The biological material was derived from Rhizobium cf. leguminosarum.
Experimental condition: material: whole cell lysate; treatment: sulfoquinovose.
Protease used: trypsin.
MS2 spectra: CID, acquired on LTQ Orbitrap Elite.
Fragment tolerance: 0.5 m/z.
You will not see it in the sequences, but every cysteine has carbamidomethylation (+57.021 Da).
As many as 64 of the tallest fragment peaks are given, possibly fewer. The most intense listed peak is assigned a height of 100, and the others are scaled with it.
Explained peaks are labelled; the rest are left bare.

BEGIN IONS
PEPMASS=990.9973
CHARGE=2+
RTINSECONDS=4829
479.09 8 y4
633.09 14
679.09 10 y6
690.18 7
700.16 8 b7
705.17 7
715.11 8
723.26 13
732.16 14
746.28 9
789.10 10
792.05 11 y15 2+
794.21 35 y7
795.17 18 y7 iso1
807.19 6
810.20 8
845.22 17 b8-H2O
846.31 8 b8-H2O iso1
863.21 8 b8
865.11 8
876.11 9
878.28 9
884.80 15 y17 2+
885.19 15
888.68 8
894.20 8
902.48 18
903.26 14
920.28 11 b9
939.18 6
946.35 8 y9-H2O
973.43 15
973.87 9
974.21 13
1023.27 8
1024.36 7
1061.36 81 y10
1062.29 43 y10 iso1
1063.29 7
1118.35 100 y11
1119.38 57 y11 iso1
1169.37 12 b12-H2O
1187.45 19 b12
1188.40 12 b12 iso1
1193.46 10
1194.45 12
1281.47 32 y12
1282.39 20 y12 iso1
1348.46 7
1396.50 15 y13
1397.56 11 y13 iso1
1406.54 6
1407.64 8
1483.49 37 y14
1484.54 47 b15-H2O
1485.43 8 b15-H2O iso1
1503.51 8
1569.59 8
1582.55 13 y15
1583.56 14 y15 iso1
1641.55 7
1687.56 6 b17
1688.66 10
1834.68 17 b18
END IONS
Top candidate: VISVVSDYGPGIDAENAFK (prob. 0.99)
Formula: C89H137N21O30 | Calculated monoisotopic mass: 1979.9840 Da | Mass error: -2.0 ppm | Intensity explained: 68% | Bonds covered: 12 of 18 | Residues the ladder does not order: V1-I2, S3-V4, P10-I12, A14-E15, N16-A17